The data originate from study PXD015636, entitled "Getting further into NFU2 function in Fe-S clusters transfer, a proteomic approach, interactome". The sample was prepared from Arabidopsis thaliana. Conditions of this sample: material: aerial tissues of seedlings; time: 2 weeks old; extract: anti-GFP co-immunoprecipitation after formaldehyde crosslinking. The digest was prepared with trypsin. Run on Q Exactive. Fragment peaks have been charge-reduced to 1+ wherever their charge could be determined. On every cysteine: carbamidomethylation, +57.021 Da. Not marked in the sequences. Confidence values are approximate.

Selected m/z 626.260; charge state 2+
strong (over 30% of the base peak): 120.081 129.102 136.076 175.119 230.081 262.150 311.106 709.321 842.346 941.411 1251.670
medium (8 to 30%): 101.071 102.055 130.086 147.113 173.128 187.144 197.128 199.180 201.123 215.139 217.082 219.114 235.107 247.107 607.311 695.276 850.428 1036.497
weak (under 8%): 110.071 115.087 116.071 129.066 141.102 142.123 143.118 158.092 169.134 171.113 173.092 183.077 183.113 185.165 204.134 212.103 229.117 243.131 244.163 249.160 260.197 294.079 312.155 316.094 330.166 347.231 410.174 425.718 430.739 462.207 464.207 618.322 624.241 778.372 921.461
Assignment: YM[Oxidation]VFACSDSR
Certainty: 0.99
Chemical formula: C52H78N14O18S2 | Calculated monoisotopic mass: 1250.5060 Da | Bonds covered: 7 of 9 | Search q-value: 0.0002 | Neutral mass: 1250.505 Da | Order not fixed by the main ion series: Y1-M2, S7-D8
Fragment matches:
| m/z | ion |
|---|---|
| 120.081 | imm(F) |
| 136.076 | imm(Y) |
| 158.092 | y1-17 |
| 175.119 | y1 |
| 219.114 | FA internal |
| 247.107 | b2-64 |
| 262.150 | y2 |
| 311.106 | b2 |
| 410.174 | b3 |
| 462.207 | y8-18^2 |
| 464.207 | y4 |
| 624.241 | y5 |
| 695.276 | y6 |
| 842.346 | y7 |
| 941.411 | y8 |